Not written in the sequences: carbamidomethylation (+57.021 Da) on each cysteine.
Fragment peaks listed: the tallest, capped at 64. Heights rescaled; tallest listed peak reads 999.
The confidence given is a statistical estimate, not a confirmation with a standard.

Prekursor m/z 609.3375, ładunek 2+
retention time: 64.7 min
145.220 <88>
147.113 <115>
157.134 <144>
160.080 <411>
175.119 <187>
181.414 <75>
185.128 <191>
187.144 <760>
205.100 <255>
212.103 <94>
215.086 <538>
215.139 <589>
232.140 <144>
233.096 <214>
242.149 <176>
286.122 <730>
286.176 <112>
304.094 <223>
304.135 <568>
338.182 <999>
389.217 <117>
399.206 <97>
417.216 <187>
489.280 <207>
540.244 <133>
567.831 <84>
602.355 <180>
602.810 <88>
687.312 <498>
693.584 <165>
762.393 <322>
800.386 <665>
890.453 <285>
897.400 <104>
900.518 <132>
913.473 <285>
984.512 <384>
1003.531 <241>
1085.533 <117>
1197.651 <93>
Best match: TLIQCLGSIGR (confident, 99%)
Modified residues: only the fixed ones
Calculated monoisotopic mass: 1216.6598 Da
Mass error: +0.5 ppm
Explained intensity: 27%
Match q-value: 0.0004
Source protein: Cullin associated and neddylation dissociated 2 (putative) (CAND2, E1BNE2)
Protein positions: 236-246
Stretches of unproven order: T1-L2, G7-I9
Annotated peaks: 175.119 = y1; 187.144 = a2; 215.139 = b2; 232.140 = y2; 489.280 = y5; 602.355 = y6; 762.393 = y7; 890.453 = y8; 1003.531 = y9
Looks chimeric with: MTAIIFSDYR, charge 2, m/z 608.81; its peaks: 233.096 = b2; 304.135 = b3; 338.182 = y2; 417.216 = b4; 540.244 = y4; 687.312 = y5; 913.473 = y7; 984.512 = y8

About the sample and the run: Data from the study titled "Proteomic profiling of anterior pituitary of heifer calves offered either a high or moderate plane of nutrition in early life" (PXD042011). The origin of the sample is Bos taurus. Sample details: material: anterior pituitary; treatment: high plane of nutrition; time: 21 weeks of age. The peptides come from proteins digested with trypsin. The peptide ions were fragmented by HCD; the mass spectrometer was Q Exactive HF.